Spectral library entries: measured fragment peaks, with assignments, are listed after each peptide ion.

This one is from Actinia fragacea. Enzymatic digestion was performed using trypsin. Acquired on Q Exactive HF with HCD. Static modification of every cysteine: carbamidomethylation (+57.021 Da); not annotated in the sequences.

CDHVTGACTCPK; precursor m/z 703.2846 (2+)
'100.28': 7
'101.07': 9
'101.11': 8 <K immonium>
'108.95': 7
'110.07': 37 <H immonium>
'110.35': 7
'113.44': 8
'129.10': 28 <y1-H2O>
'133.04': 12 <a1>
'147.11': 9 <y1>
'156.08': 12
'181.37': 9
'188.44': 7
'191.73': 7
'209.14': 11 <int HV-CO>
'210.65': 44
'226.15': 18 <y2-H2O>
'237.13': 14 <int HV>
'243.59': 8
'244.17': 56 <y2>
'244.32': 7
'301.00': 8
'303.79': 14
'345.81': 7
'394.55': 9
'395.11': 18 <b3-H2O>
'396.10': 9
'404.20': 23 <y3>
'413.12': 79 <b3>
'505.24': 7 <y4>
'512.19': 31 <b4>
'565.76': 31 <y10(2+)>
'610.56': 8
'618.27': 9
'631.31': 11
'665.27': 11 <y5>
'694.28': 13 <precursor-H2O(2+)>
'741.30': 15 <b7>
'793.33': 23 <y7>
'894.38': 100 <y8>
'993.45': 38 <y9>
Conf.: 90%

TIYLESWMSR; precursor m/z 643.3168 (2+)
'101.07': 12
'102.06': 8 <E immonium>
'104.05': 7 <M immonium>
'110.07': 7
'120.08': 32
'129.10': 19
'130.05': 5
'130.09': 5
'133.06': 6
'136.08': 70 <Y immonium>
'142.12': 5
'143.12': 6
'147.11': 11
'157.13': 5
'159.09': 8 <W immonium>
'175.07': 8
'175.12': 17 <y1>
'183.11': 5
'183.15': 17
'187.14': 100 <a2>
'195.09': 7
'197.13': 6 <b2-H2O>
'201.12': 13
'203.07': 6
'210.73': 9
'211.14': 9
'215.14': 35 <b2>
'228.14': 7
'229.12': 11
'235.12': 5
'243.13': 5 <int LE>
'244.09': 5
'249.16': 18 <int IY-CO>
'251.10': 5
'261.16': 5
'262.15': 4 <y2>
'265.12': 6
'268.17': 5
'277.15': 11 <int IY>
'283.14': 8
'288.20': 6
'293.11': 6
'303.79': 5
'332.19': 5
'378.20': 8 <b3>
'413.17': 5
'416.26': 9
'430.19': 5
'531.29': 7
'537.82': 7
'579.27': 7 <y4>
'666.31': 27 <y5>
'673.39': 4
'706.43': 22
'743.44': 19
'795.34': 41 <y6>
'856.52': 7
'902.50': 5
'908.43': 38 <y7>
'970.57': 9
'976.44': 5
'1071.49': 65 <y8>
'1074.63': 9
'1172.63': 13
Conf.: 99%

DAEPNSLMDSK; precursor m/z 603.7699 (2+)
'101.07': 14
'102.06': 47 <E immonium>
'104.05': 11 <M immonium>
'110.07': 41
'120.08': 30
'129.10': 100 <y1-H2O>
'130.09': 43 <y1-NH3>
'133.04': 29
'136.08': 32
'141.07': 20
'141.10': 35
'143.12': 14
'147.11': 79 <y1>
'159.08': 92 <a2>
'159.09': 31
'169.10': 49
'172.07': 66
'173.13': 13
'175.12': 49
'183.15': 41
'185.17': 17
'187.07': 93 <b2>
'201.12': 25
'211.02': 14
'211.14': 34
'212.10': 23
'216.10': 12
'226.12': 19
'228.13': 12
'234.15': 36 <y2>
'235.12': 31
'243.15': 22
'245.13': 12
'248.16': 13
'260.20': 28
'271.14': 35
'282.18': 18
'299.14': 14 <int PNS>
'349.17': 19 <y3>
'364.18': 34
'406.19': 14
'446.22': 19 <y8(2+)>
'480.21': 24 <y4>
'489.25': 14
'560.26': 13
'568.28': 12
'586.27': 38
'592.25': 13
'658.29': 13 <int PNSLMD>
'680.33': 16 <y6>
'707.28': 20
'766.33': 17
'794.37': 52 <y7>
'819.44': 23
'823.35': 89
'891.42': 68 <y8>
'920.48': 32
'925.41': 37
'936.44': 42
'948.48': 92
'949.41': 12
'1033.56': 12
'1038.50': 23
'1119.52': 17
Conf.: 99%